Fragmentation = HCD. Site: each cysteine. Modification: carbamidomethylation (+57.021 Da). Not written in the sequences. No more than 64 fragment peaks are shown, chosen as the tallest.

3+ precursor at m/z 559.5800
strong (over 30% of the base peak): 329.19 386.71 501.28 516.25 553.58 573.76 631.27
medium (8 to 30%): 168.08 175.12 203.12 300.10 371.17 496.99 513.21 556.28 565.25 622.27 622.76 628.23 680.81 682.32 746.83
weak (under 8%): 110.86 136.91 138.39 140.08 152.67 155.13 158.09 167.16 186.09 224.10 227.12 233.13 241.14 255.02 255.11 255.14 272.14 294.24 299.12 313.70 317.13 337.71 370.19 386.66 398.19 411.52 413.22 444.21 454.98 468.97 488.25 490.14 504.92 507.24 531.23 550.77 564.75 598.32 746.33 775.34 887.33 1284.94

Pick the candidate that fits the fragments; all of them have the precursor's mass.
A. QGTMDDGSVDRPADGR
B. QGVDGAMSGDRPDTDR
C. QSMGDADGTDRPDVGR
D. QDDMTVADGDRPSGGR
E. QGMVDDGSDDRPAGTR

Candidate E: QGMVDDGSDDRPAGTR.

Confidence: very high, 99%
Annotation: y11^2 at 573.76, y7^2 at 386.71, y10^2 at 516.25, y6^2 at 329.19, y12^2 at 631.27, precursor-18^3 at 553.58, y5 at 501.28, b3-17 at 300.10, y12-17^2 at 622.76, b5-18 at 513.21, y13^2 at 680.81, b2-18 at 168.08, b6-18 at 628.23, y1 at 175.12, y11-17^2 at 565.25, y12-18^2 at 622.27, y10-18^2 at 507.24, y11-18^2 at 564.75, b4-18 at 398.19, b3 at 317.13, y14^2 at 746.33, b2 at 186.09, a2 at 158.09, b3-18 at 299.12, DR internal at 272.14